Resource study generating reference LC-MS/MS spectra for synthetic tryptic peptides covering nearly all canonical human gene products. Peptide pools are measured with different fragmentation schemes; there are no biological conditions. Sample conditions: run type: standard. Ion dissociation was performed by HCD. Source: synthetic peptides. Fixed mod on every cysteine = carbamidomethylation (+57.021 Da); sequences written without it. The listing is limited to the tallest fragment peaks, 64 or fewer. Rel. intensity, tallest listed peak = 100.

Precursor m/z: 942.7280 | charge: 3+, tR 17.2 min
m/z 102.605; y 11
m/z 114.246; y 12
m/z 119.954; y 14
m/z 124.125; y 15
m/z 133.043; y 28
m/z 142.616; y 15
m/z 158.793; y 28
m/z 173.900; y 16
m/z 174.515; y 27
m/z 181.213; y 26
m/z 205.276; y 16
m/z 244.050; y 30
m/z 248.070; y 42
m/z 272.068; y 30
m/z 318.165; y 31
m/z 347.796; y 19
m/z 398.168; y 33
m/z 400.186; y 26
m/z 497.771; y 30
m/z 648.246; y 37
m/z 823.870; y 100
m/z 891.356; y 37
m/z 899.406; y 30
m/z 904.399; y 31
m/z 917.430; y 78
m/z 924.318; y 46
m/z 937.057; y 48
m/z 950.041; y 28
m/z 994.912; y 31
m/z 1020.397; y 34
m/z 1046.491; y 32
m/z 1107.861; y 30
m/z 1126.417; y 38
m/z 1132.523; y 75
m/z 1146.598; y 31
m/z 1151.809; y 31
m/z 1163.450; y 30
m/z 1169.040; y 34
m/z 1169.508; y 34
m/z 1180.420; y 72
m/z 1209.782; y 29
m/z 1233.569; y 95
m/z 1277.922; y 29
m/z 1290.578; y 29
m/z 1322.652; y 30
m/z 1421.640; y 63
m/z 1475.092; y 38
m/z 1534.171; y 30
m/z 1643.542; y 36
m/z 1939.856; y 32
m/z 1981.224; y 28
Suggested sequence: SCNQKEGSECPQGMTSQGDSSSHSLK
Confidence: very likely
Not ruled out: none
Modified residues: only the fixed ones
Theoretical neutral mass: 2825.1651 Da
Precursor error: -1.0 ppm
Bonds covered: 8 of 25
Measured neutral mass: 2825.162 Da
Annotated peaks:
m/z 102.605; y 11; ion unassigned
m/z 114.246; y 12; ion unassigned
m/z 119.954; y 14; ion unassigned
m/z 124.125; y 15; ion unassigned
m/z 133.043; y 28; ion immonium C(cam)
m/z 142.616; y 15; ion unassigned
m/z 158.793; y 28; ion unassigned
m/z 173.900; y 16; ion unassigned
m/z 174.515; y 27; ion unassigned
m/z 181.213; y 26; ion unassigned
m/z 205.276; y 16; ion unassigned
m/z 244.050; y 30; ion unassigned
m/z 248.070; y 42; ion b2
m/z 272.068; y 30; ion unassigned
m/z 318.165; y 31; ion unassigned
m/z 347.796; y 19; ion unassigned
m/z 398.168; y 33; ion unassigned
m/z 400.186; y 26; ion unassigned
m/z 497.771; y 30; ion unassigned
m/z 648.246; y 37; ion unassigned
m/z 823.870; y 100; ion y16++
m/z 891.356; y 37; ion b8
m/z 899.406; y 30; ion y9-H2O
m/z 904.399; y 31; ion unassigned
m/z 917.430; y 78; ion y9
m/z 924.318; y 46; ion unassigned
m/z 937.057; y 48; ion p-NH3+++
m/z 950.041; y 28; ion unassigned
m/z 994.912; y 31; ion unassigned
m/z 1020.397; y 34; ion b9
m/z 1046.491; y 32; ion unassigned
m/z 1107.861; y 30; ion unassigned
m/z 1126.417; y 38; ion unassigned
m/z 1132.523; y 75; ion y11
m/z 1146.598; y 31; ion unassigned
m/z 1151.809; y 31; ion unassigned
m/z 1163.450; y 30; ion b22-NH3++
m/z 1169.040; y 34; ion unassigned
m/z 1169.508; y 34; ion unassigned
m/z 1180.420; y 72; ion b10
m/z 1209.782; y 29; ion unassigned
m/z 1233.569; y 95; ion y12
m/z 1277.922; y 29; ion unassigned
m/z 1290.578; y 29; ion unassigned
m/z 1322.652; y 30; ion unassigned
m/z 1421.640; y 63; ion y14
m/z 1475.092; y 38; ion unassigned
m/z 1534.171; y 30; ion unassigned
m/z 1643.542; y 36; ion unassigned
m/z 1939.856; y 32; ion unassigned
m/z 1981.224; y 28; ion unassigned